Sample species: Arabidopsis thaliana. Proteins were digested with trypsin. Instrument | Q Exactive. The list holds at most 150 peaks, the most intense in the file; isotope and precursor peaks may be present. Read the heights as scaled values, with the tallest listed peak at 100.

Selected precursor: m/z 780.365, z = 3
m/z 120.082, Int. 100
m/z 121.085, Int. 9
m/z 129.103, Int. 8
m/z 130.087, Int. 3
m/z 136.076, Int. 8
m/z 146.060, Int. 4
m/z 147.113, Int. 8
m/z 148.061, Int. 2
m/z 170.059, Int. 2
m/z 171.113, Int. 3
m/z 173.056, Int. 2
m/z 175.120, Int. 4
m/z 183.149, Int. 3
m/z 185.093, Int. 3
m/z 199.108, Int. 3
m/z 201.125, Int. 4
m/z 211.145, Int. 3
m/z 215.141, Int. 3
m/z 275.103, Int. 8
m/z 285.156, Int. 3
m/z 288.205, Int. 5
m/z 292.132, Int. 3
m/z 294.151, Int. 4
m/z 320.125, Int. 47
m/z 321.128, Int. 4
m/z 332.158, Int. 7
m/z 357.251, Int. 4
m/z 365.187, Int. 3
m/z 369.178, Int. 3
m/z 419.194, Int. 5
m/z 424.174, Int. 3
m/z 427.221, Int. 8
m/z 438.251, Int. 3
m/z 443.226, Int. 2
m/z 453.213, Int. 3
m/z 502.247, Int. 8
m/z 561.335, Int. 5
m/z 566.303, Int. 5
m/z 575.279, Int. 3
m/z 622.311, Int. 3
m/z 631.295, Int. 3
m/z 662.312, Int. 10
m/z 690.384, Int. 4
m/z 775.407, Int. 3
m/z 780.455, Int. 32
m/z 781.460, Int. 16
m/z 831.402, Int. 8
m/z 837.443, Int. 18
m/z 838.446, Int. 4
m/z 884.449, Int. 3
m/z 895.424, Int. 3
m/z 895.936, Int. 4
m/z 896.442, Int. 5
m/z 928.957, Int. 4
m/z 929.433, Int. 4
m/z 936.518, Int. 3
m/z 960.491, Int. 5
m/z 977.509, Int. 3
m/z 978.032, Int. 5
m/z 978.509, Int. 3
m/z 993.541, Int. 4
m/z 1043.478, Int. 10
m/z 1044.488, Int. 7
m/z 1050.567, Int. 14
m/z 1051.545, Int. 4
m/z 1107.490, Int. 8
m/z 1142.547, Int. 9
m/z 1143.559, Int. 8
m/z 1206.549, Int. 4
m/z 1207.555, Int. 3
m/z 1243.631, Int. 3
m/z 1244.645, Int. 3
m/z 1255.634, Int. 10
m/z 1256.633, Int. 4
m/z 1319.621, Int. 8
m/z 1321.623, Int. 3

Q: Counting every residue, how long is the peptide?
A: It contains 22 residues.

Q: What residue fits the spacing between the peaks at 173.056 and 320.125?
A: The step is 147.069; phenylalanine (F) has residue mass 147.068 and matches it.

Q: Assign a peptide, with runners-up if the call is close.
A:
1) DGFVMGEGAGVLVM[+15.9949]ESLEHAM[+15.9949]K | 99%

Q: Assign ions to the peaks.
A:
- 120.082: immonium F
- 320.125: b(3)
- 1255.634: y(11)-CH4SO
- 1142.547: y(10)-CH4SO
- 121.085: immonium F isotope
- 1107.490: y(9)
- 831.402: y(7)
- 129.103: y(1)-H2O
- 1319.621: y(11)
- 1143.559: y(10)-CH4SO isotope
- 502.247: y(4)
- 147.113: y(1)
- 419.194: b(4)
- 321.128: b(3) isotope
- 1206.549: y(10)
- 201.125: int. SL
- 294.151: y(2)
- 1256.633: y(11)-CH4SO isotope
- 365.187: y(3)
- 1207.555: y(10) isotope
- 292.132: a(3)
- 130.087: y(1)-NH3
- 285.156: int. GAGV
- 895.424: y(17)++
- 631.295: y(5)
- 173.056: b(2)

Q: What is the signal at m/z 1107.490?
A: m/z: 1107.490 | Ion: y(9) | Description: the last 9 residues (MESLEHAMK), charge 1+

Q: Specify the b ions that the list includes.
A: b2, b3 and b4.

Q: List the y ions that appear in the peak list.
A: y1, y2, y3, y4, y5, y7, y9, y10, y11 and y17.

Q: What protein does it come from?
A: 3-oxoacyl-[acyl-carrier-protein] synthase I, chloroplastic (KAS1, P52410), residues 288 to 309 (not unique: other genes encoding it, 1).